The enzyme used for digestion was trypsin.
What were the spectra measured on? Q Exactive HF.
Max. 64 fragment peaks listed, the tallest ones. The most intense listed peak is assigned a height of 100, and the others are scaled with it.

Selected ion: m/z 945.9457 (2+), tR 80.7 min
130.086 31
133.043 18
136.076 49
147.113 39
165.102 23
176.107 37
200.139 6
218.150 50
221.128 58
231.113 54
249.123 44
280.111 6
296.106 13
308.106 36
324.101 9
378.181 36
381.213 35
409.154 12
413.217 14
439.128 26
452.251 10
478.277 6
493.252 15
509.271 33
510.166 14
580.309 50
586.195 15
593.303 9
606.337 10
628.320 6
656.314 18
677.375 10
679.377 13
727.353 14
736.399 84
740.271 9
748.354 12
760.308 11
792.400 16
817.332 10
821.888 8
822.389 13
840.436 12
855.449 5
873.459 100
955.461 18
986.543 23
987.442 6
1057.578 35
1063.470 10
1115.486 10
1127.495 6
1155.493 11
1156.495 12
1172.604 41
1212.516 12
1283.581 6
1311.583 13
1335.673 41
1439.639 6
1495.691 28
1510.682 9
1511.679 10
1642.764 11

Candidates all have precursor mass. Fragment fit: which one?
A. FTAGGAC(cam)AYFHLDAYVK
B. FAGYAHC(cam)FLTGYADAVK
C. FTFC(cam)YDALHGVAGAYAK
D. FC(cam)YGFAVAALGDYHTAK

Answer: C

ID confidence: 99%
Assignments: 130.086 -> y1-17, 133.043 -> Imm-C(cam), 136.076 -> Imm-Y, 147.113 -> y1, 200.139 -> y2-18, 218.150 -> y2, 221.128 -> a2, 231.113 -> b2-18, 249.123 -> b2, 280.111 -> FC(cam)-28 internal, 296.106 -> C(cam)Y-28 internal, 308.106 -> FC(cam) internal, 324.101 -> C(cam)Y internal, 378.181 -> b3-18, 381.213 -> y3, 409.154 -> TFC(cam) internal, 439.128 -> C(cam)YD internal, 452.251 -> y4, 509.271 -> y5, 510.166 -> C(cam)YDA internal, 580.309 -> y6, 586.195 -> FC(cam)YD internal, 679.377 -> y7, 736.399 -> y8, 748.354 -> y14^2+, 821.888 -> y15^2+, 822.389 -> y15^2+ M+1, 873.459 -> y9, 986.543 -> y10, 1057.578 -> y11, 1127.495 -> a9, 1155.493 -> b9, 1156.495 -> b9 M+1, 1172.604 -> y12, 1212.516 -> b10, 1283.581 -> a11, 1311.583 -> b11, 1335.673 -> y13, 1439.639 -> b13, 1495.691 -> y14, 1510.682 -> b14, 1511.679 -> b14 M+1, 1642.764 -> y15